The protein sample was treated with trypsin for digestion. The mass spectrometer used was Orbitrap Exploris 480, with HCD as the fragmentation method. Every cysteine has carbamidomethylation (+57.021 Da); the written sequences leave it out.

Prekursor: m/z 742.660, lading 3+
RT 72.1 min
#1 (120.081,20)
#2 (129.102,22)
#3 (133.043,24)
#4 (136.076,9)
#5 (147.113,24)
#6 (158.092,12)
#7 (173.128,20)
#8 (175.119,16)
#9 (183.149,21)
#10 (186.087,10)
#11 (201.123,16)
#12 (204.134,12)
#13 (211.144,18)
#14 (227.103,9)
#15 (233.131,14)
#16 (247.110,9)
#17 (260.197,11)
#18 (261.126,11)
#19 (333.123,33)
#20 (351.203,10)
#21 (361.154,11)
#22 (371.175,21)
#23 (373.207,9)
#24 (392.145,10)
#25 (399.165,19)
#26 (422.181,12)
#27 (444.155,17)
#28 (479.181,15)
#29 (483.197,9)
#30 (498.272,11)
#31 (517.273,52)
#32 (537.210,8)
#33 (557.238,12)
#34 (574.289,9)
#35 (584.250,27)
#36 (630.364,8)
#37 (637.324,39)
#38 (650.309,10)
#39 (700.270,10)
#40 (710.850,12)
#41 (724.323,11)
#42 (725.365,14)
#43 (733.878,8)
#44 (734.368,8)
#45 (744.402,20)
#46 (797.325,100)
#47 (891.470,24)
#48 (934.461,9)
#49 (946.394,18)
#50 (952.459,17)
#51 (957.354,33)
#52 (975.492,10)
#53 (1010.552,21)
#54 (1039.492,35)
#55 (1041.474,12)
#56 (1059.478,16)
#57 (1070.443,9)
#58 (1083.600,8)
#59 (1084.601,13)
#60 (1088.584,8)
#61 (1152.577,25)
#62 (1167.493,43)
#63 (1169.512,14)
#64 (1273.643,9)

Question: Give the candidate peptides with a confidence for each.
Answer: TVSTNPCGEIPLCPYDSCR - high, 99%

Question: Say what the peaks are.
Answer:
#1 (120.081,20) [?]
#2 (129.102,22) [?]
#3 (133.043,24) [immonium C(cam)]
#4 (136.076,9) [immonium Y]
#5 (147.113,24) [?]
#6 (158.092,12) [y1-NH3]
#7 (173.128,20) [a2]
#8 (175.119,16) [y1]
#9 (183.149,21) [?]
#10 (186.087,10) [?]
#11 (201.123,16) [b2]
#12 (204.134,12) [?]
#13 (211.144,18) [?]
#14 (227.103,9) [?]
#15 (233.131,14) [?]
#16 (247.110,9) [?]
#17 (260.197,11) [?]
#18 (261.126,11) [?]
#19 (333.123,33) [?]
#20 (351.203,10) [?]
#21 (361.154,11) [?]
#22 (371.175,21) [internal-PLC]
#23 (373.207,9) [?]
#24 (392.145,10) [?]
#25 (399.165,19) [y6²⁺]
#26 (422.181,12) [y3]
#27 (444.155,17) [internal-PCGE]
#28 (479.181,15) [y7²⁺]
#29 (483.197,9) [?]
#30 (498.272,11) [?]
#31 (517.273,52) [?]
#32 (537.210,8) [y4]
#33 (557.238,12) [internal-PCGEI]
#34 (574.289,9) [?]
#35 (584.250,27) [y9²⁺]
#36 (630.364,8) [?]
#37 (637.324,39) [?]
#38 (650.309,10) [?]
#39 (700.270,10) [y5]
#40 (710.850,12) [?]
#41 (724.323,11) [?]
#42 (725.365,14) [?]
#43 (733.878,8) [?]
#44 (734.368,8) [?]
#45 (744.402,20) [?]
#46 (797.325,100) [y6]
#47 (891.470,24) [?]
#48 (934.461,9) [?]
#49 (946.394,18) [b9]
#50 (952.459,17) [?]
#51 (957.354,33) [y7]
#52 (975.492,10) [?]
#53 (1010.552,21) [?]
#54 (1039.492,35) [?]
#55 (1041.474,12) [b10-H2O]
#56 (1059.478,16) [b10]
#57 (1070.443,9) [y8]
#58 (1083.600,8) [?]
#59 (1084.601,13) [?]
#60 (1088.584,8) [?]
#61 (1152.577,25) [?]
#62 (1167.493,43) [y9]
#63 (1169.512,14) [?]
#64 (1273.643,9) [?]
Looks chimeric with: NAM(+15.99)LSNM(+15.99)ACSLIK, charge 2, m/z 742.85; its peaks: 147.113 -> y1 | 186.087 -> b2 | 260.197 -> y2 | 333.123 -> b3 | 952.459 -> y8 | 1039.492 -> y9 | 1152.577 -> y10